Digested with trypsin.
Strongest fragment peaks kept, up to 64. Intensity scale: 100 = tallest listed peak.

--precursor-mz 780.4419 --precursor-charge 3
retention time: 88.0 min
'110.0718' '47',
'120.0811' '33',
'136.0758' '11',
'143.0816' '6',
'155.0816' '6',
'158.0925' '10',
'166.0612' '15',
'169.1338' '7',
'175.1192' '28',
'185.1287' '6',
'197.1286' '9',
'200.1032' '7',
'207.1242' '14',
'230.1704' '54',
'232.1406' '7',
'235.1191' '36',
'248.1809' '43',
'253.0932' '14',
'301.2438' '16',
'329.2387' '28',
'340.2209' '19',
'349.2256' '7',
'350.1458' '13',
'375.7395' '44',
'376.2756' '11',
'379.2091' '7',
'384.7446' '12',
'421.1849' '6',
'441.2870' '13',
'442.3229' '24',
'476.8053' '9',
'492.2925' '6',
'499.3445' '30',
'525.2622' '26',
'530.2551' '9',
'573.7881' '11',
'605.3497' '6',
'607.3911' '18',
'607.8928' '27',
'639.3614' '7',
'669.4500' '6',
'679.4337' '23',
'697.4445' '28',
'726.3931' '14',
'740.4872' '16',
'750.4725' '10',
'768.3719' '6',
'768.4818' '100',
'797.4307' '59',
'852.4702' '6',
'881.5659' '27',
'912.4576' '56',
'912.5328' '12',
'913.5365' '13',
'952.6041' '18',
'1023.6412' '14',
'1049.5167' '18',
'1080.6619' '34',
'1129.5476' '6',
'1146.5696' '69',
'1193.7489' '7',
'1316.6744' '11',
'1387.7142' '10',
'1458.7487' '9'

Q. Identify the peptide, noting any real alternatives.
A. (+229.16)-VLGPTAIAAGLPHDASFLFGR [very high, 99%]

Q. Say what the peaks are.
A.
b6+	768.4818
y10+	1146.5696
y7+	797.4307
y8+	912.4576
tag ion	230.1704
imm. H	110.0718
internal PH	235.1191
b10+	1080.6619
imm. F	120.0811
b3+	499.3445
b5+	697.4445
y1+	175.1192
b1+	329.2387
b7+	881.5659
y9++	525.2622
b2+	442.3229
b5-H2O+	679.4337
b8+	952.6041
y9+	1049.5167
a1+	301.2438
a6+	740.4872
y6+	726.3931
internal PH-CO	207.1242
b9+	1023.6412
internal HD	253.0932
internal PHD	350.1458
y10++	573.7881
y12+	1316.6744
y13+	1387.7142
b6-H2O+	750.4725
y1-NH3+	158.0925
y14+	1458.7487
y3+	379.2091
internal AAG	200.1032
y2+	232.1406
b11+	1193.7489
y5+	639.3614
internal AA	143.0816
a5+	669.4500
y4+	492.2925
y10-NH3+	1129.5476
internal GP	155.0816
internal PHDA	421.1849
internal AI	185.1287

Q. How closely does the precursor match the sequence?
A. Computed m/z 780.4406, giving +1.6 ppm error.